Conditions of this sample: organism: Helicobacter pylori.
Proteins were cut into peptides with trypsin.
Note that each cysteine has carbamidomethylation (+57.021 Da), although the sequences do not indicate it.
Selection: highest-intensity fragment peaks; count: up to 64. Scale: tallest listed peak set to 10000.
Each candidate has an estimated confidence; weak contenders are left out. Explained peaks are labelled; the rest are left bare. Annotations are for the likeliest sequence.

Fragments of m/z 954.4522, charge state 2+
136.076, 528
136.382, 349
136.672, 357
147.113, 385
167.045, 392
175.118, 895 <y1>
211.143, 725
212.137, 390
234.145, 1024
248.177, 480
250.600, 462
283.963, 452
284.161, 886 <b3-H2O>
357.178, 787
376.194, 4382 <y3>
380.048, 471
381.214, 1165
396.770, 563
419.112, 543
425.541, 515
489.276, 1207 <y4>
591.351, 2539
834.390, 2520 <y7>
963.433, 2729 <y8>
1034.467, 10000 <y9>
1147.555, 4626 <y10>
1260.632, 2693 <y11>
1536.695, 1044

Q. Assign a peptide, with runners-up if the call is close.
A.
1) STLADCLIAECNAISNR	confident

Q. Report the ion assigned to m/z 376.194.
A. m/z 376.194, ion y3, the last 3 residues (SNR), charge 1+.